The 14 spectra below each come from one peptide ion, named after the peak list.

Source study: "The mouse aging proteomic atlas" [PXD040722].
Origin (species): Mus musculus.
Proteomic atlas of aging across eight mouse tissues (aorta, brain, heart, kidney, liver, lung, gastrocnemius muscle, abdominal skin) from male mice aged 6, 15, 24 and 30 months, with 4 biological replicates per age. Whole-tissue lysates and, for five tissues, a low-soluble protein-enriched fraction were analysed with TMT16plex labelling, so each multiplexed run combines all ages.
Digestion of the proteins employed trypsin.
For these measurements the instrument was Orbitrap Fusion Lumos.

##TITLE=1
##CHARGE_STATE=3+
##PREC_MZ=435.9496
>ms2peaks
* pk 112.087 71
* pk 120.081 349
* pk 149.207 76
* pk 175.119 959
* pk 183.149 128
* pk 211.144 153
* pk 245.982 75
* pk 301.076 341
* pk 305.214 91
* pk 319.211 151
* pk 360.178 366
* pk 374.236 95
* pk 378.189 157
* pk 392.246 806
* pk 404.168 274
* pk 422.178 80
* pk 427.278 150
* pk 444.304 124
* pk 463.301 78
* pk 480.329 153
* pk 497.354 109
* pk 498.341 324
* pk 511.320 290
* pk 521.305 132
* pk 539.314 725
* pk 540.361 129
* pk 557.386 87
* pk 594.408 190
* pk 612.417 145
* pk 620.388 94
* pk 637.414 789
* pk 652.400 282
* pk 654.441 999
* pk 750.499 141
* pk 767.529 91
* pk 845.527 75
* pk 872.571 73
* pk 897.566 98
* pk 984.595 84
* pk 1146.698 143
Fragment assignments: 112.087 imm R-NH3 | 120.081 imm F | 175.119 y1 | 183.149 int. LP-CO | 211.144 int. LP | 305.214 whole tag | 319.211 y5-NH3++ | 392.246 b1 | 427.278 y3-NH3 | 444.304 y3 | 480.329 int. PLLR | 511.320 a2 | 521.305 b2-H2O | 539.314 b2 | 540.361 y4-NH3 | 557.386 y4 | 637.414 y5-NH3 | 652.400 b3 | 654.441 y5 | 750.499 y6-NH3 | 767.529 y6 | 897.566 y7-NH3
Suggested sequence: [TMTpro]-SFLPLLRR, secure, 99%
Backbone bonds with an ion: 6 of 7
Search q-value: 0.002

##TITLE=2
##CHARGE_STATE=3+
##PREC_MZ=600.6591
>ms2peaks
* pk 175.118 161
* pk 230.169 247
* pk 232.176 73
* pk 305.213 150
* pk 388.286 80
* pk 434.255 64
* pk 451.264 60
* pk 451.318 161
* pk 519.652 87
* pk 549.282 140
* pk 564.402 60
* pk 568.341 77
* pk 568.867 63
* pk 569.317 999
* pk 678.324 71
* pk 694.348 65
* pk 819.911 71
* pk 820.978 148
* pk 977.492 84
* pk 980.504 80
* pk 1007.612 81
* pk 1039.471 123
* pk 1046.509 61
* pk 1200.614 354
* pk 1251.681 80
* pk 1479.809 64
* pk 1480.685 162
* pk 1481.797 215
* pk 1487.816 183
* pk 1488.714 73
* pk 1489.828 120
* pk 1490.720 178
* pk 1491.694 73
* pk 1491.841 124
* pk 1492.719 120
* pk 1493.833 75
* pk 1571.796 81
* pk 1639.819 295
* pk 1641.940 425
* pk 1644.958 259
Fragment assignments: 305.213 whole tag | 434.255 b1 | 451.318 y1 | 549.282 b2 | 564.402 y2 | 678.324 b3 | 1007.612 y6 | 1251.681 y8
Suggested sequence: [TMTpro]-EDEDREASLK[TMTpro], probable, 90%
Backbone bonds with an ion: 6 of 9
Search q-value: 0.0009

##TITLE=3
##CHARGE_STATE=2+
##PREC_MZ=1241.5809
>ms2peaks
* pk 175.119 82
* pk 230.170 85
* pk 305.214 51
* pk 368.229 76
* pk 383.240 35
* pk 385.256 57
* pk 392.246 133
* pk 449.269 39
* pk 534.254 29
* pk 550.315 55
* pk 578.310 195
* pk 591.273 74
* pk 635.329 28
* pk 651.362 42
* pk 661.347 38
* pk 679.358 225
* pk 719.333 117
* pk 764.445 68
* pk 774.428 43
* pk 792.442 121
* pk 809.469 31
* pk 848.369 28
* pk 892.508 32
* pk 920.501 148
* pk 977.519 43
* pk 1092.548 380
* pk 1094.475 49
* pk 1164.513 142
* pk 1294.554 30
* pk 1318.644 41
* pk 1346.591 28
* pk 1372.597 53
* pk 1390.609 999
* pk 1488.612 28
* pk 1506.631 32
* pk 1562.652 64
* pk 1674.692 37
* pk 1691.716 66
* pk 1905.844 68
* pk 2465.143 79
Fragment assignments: 175.119 y1 | 305.214 whole tag | 368.229 y3-NH3 | 385.256 y3 | 392.246 b1 | 449.269 b2 | 534.254 y4 | 550.315 a3 | 578.310 b3 | 591.273 y5 | 651.362 a4 | 661.347 b4-H2O | 679.358 b4 | 719.333 y6 | 764.445 a5 | 774.428 b5-H2O | 792.442 b5 | 848.369 y7 | 892.508 a6 | 920.501 b6 | 977.519 b7 | 1092.548 b8 | 1164.513 y11 | 1318.644 b10 | 1372.597 y13-H2O | 1390.609 y13 | 1488.612 y14-NH3 | 1562.652 y15
Suggested sequence: [+304.2071]-SGETLQGDPEAGSTEQGC[+45.9877]PLR, probable, 90%

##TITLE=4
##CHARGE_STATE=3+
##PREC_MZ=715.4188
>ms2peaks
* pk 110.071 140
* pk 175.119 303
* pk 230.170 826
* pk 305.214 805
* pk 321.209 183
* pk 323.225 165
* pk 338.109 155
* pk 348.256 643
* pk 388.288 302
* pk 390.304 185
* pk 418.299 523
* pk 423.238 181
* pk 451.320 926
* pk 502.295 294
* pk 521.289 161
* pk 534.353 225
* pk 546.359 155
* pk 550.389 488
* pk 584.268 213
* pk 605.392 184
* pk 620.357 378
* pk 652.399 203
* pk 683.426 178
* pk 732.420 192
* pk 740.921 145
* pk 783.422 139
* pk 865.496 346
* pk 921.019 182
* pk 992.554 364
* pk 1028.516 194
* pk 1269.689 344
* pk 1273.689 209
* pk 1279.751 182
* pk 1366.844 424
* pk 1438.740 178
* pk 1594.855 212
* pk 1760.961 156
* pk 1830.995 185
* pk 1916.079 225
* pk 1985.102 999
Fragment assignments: 305.214 whole tag | 390.304 a1 | 418.299 b1 | 451.320 y1 | 546.359 b3 | 550.389 y2 | 732.420 b5 | 865.496 y5 | 1279.751 b7 | 1594.855 b10
Suggested sequence: [TMTpro]-LGAGEK[TMTpro]DAEDVK[TMTpro], secure, 99%
Backbone bonds with an ion: 6 of 11
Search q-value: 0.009

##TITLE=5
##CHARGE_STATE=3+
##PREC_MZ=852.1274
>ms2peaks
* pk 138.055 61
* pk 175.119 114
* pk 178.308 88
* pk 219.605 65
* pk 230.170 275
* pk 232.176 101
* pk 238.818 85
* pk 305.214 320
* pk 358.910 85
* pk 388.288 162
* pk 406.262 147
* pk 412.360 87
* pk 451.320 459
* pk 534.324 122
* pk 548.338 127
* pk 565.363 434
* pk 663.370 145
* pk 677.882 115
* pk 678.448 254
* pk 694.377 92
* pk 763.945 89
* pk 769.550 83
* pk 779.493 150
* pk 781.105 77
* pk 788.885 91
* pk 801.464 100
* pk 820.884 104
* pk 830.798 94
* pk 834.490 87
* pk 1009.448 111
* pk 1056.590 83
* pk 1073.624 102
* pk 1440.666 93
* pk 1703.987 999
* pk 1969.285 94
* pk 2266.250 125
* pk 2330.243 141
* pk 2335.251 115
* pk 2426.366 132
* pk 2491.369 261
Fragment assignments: 305.214 whole tag | 406.262 b1 | 451.320 y1 | 534.324 b2 | 548.338 b4++ | 565.363 y2 | 663.370 b3 | 678.448 y3 | 779.493 y4 | 830.798 precursor-CH4SO+++
Suggested sequence: [TMTpro]-TQEK[TMTpro]EEM[Oxidation]M[Oxidation]QTLNK[TMTpro], secure, 99%
Backbone bonds with an ion: 8 of 12
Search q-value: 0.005

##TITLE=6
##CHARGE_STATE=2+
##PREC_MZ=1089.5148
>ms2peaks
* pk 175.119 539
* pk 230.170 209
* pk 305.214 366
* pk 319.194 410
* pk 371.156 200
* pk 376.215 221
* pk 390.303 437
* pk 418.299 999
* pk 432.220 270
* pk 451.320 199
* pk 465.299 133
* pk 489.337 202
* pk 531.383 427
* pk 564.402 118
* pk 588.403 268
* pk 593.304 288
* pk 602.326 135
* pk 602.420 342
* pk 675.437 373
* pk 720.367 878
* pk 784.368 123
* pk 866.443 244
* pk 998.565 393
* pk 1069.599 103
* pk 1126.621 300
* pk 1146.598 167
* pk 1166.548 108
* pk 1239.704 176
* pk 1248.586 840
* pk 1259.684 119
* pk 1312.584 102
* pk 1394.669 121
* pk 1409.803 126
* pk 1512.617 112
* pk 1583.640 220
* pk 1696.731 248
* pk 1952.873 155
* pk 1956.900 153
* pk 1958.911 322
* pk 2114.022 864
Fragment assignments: 175.119 y1 | 305.214 whole tag | 390.303 a1 | 418.299 b1 | 531.383 b2 | 602.420 b3 | 720.367 y6-CH4SO | 784.368 y6 | 866.443 b5 | 1166.548 b8 | 1248.586 y11-CH4SO | 1312.584 y11 | 1394.669 b10 | 1512.617 y13-CH4SO | 1583.640 y14-CH4SO | 1696.731 y15-CH4SO
Suggested sequence: [+304.2071]-LLAC[+45.9877]DGNEIDTM[+15.9949]FVDR, probable, 90%

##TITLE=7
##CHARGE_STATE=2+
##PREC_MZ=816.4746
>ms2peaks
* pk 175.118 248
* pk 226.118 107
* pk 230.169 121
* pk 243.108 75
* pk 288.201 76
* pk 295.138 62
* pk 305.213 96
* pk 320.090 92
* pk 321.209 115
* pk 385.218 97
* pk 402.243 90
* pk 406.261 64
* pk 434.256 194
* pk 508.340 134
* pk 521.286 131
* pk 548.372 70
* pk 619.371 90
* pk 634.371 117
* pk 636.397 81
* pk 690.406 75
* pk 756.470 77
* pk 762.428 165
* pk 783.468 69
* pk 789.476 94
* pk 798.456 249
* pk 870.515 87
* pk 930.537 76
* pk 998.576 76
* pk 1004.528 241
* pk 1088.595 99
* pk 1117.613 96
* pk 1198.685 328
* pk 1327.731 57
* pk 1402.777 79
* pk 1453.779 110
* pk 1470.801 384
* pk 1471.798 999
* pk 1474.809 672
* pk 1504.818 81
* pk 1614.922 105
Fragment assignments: 175.118 y1 | 288.201 y2 | 305.213 whole tag | 385.218 y3-NH3 | 402.243 y3 | 406.261 a1 | 434.256 b1 | 521.286 b2 | 634.371 b3 | 756.470 y6 | 762.428 b4 | 870.515 y7 | 998.576 y8 | 1004.528 b6 | 1117.613 b7 | 1198.685 y10
Suggested sequence: [TMTpro]-ESLQNQLINIR, secure, 99%
Backbone bonds with an ion: 10 of 10
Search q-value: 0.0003

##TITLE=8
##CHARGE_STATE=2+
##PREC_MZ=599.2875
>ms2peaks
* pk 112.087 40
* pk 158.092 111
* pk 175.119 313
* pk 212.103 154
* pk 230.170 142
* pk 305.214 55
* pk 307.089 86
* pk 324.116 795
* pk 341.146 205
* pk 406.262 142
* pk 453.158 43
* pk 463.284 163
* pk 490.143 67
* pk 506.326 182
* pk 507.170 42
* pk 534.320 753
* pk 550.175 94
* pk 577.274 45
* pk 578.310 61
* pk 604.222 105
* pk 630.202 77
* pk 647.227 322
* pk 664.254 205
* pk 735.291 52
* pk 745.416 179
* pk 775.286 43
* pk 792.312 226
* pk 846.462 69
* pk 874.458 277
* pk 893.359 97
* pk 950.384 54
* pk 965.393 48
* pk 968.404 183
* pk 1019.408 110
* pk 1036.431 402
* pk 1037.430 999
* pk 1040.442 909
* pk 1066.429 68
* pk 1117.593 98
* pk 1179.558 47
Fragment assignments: 112.087 imm R-NH3 | 158.092 y1-NH3 | 175.119 y1 | 212.103 int. PN | 305.214 whole tag | 307.089 y2-NH3 | 324.116 y2 | 341.146 int. PNE | 406.262 b1 | 453.158 y3 | 463.284 b2 | 490.143 int. PNEC[+45.9877] | 506.326 a3 | 534.320 b3 | 550.175 y4-NH3 | 647.227 y5-NH3 | 664.254 y5 | 735.291 y6 | 745.416 b5 | 775.286 y7-NH3 | 792.312 y7 | 846.462 a6 | 874.458 b6
Suggested sequence: [+304.2071]-TGAPNEC[+45.9877]R, probable, 90%

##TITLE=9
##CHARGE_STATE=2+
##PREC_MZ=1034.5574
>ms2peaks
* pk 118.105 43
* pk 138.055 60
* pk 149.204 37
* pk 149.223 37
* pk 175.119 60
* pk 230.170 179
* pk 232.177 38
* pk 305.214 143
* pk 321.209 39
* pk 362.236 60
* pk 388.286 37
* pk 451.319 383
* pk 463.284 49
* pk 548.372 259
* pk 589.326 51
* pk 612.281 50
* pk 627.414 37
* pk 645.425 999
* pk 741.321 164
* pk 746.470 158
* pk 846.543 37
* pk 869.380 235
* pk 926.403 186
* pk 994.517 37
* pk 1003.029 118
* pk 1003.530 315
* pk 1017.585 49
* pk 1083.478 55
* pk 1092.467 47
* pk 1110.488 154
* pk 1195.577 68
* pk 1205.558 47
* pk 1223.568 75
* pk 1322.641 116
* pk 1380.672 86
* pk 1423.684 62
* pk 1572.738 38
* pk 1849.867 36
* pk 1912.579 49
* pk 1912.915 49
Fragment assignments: 305.214 whole tag | 362.236 b1 | 451.319 y1 | 463.284 b2 | 548.372 y2 | 612.281 b3 | 627.414 y3-H2O | 645.425 y3 | 741.321 b4 | 746.470 y4 | 869.380 b5 | 926.403 b6 | 1092.467 b8-H2O | 1110.488 b8 | 1195.577 a9 | 1205.558 b9-H2O | 1223.568 b9 | 1322.641 b10 | 1423.684 b11
Suggested sequence: [+304.2071]-GTC[+45.9877]EQGPSIVTPPK[+304.2071], probable, 90%

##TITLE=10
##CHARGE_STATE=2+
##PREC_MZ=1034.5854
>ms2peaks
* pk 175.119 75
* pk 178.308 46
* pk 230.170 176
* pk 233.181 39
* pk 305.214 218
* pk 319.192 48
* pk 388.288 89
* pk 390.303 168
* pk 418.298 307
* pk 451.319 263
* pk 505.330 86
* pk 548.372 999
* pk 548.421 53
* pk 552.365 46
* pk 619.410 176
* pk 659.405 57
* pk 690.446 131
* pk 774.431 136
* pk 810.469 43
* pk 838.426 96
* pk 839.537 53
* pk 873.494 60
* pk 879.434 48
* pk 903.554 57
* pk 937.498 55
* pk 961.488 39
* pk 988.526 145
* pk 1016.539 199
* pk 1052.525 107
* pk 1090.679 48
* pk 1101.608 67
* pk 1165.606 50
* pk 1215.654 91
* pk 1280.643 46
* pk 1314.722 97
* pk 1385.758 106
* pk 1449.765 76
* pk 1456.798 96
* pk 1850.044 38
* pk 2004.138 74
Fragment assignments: 305.214 whole tag | 390.303 a1 | 418.298 b1 | 451.319 y1 | 505.330 b2 | 548.372 y2 | 619.410 y3 | 659.405 b4-CH4SO | 690.446 y4 | 774.431 b5-CH4SO | 838.426 b5 | 873.494 b6-CH4SO | 903.554 y6 | 937.498 b6 | 988.526 b7-CH4SO | 1052.525 b7 | 1101.608 b8-CH4SO | 1165.606 b8 | 1215.654 b9-CH4SO | 1314.722 b10-CH4SO | 1385.758 b11-CH4SO | 1449.765 b11 | 1456.798 b12-CH4SO
Suggested sequence: [TMTpro]-ISM[Oxidation]ADVDLNVAAPK[TMTpro], secure, 99%
Backbone bonds with an ion: 10 of 13
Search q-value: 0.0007

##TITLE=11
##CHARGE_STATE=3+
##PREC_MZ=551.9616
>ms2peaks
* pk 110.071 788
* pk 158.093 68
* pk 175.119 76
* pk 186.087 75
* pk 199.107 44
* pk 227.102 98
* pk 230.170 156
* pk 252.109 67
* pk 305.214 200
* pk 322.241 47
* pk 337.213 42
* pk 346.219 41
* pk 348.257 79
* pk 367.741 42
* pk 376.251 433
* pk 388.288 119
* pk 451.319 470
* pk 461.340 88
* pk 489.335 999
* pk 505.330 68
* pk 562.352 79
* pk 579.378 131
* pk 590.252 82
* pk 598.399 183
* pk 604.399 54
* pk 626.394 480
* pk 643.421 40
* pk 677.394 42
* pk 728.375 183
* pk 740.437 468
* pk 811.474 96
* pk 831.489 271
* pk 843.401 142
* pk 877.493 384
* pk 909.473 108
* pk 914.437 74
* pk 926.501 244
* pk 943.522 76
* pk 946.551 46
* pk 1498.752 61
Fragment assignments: 110.071 imm H | 158.093 int. NA-CO | 186.087 int. NA | 252.109 int. HN | 305.214 whole tag | 348.257 a1 | 376.251 b1 | 451.319 y1 | 461.340 a2 | 489.335 b2 | 562.352 y2-NH3 | 579.378 y2 | 598.399 a3 | 626.394 b3 | 728.375 y3 | 740.437 b4 | 811.474 b5 | 843.401 y4 | 909.473 b6-NH3 | 914.437 y5 | 926.501 b6
Suggested sequence: [+304.2071]-ALHNADC[+45.9877]QK[+304.2071], probable, 90%

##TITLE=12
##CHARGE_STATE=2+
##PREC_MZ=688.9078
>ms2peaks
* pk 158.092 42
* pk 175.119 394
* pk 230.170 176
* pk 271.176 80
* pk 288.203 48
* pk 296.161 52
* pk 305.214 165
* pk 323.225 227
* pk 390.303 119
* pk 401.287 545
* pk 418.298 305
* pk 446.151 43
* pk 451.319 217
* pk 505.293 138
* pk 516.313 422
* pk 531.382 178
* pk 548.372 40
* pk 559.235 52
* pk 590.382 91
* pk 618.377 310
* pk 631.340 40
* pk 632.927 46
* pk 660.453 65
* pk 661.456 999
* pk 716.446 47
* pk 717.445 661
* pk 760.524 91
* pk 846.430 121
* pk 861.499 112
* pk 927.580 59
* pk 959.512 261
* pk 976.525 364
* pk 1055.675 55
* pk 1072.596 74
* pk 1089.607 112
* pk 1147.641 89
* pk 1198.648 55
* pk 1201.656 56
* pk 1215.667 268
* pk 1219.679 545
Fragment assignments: 158.092 y1-NH3 | 175.119 y1 | 271.176 y2-NH3 | 288.203 y2 | 305.214 whole tag | 390.303 a1 | 401.287 y3 | 418.298 b1 | 446.151 int. SQDD | 516.313 y4 | 531.382 b2 | 631.340 y5 | 846.430 y7 | 861.499 b5 | 959.512 y8 | 976.525 b6 | 1089.607 b7
Suggested sequence: [TMTpro]-ILSQDDLLR, secure, 99%
Backbone bonds with an ion: 7 of 8
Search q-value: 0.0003

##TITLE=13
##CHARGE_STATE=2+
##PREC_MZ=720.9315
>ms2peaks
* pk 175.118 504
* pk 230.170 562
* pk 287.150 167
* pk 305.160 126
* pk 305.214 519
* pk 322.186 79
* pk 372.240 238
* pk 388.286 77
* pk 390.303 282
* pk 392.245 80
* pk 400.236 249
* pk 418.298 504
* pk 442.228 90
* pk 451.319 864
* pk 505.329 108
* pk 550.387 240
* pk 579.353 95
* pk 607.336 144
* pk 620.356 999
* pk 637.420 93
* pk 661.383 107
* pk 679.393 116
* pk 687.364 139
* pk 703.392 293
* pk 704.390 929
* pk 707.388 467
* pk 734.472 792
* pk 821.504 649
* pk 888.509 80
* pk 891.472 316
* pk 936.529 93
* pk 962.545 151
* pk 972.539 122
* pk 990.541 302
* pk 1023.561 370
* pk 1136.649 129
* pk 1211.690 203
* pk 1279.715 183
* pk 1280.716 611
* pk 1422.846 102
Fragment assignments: 305.214 whole tag | 390.303 a1 | 418.298 b1 | 451.319 y1 | 505.329 b2 | 550.387 y2 | 620.356 b3 | 637.420 y3 | 679.393 a4 | 707.388 b4 | 734.472 y4 | 821.504 y5 | 891.472 b6 | 936.529 y6 | 962.545 a7 | 972.539 b7-H2O | 990.541 b7 | 1023.561 y7
Suggested sequence: [TMTpro]-LSDSPSVK[TMTpro], secure, 99%
Backbone bonds with an ion: 7 of 7
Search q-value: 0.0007

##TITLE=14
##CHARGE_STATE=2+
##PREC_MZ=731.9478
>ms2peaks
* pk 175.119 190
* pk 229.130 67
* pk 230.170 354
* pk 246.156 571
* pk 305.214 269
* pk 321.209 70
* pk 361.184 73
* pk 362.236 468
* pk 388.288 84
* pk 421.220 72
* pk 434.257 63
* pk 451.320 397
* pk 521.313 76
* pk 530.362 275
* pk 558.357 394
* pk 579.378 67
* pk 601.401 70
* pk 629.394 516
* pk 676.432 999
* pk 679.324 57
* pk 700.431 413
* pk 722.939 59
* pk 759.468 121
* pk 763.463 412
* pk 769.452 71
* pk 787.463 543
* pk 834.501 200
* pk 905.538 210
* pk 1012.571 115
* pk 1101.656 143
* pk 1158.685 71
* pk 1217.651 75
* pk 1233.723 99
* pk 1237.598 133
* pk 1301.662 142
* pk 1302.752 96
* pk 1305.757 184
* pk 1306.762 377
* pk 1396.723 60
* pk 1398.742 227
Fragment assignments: 305.214 whole tag | 362.236 b1 | 451.320 y1 | 530.362 a3 | 558.357 b3 | 579.378 y2 | 601.401 a4 | 629.394 b4 | 676.432 y3 | 700.431 b5 | 722.939 precursor-H2O++ | 759.468 a6 | 763.463 y4 | 769.452 b6-H2O | 787.463 b6 | 834.501 y5 | 905.538 y6 | 1012.571 b8 | 1101.656 y8
Suggested sequence: [TMTpro]-GPVAASPQK[TMTpro], secure, 99%
Backbone bonds with an ion: 7 of 8
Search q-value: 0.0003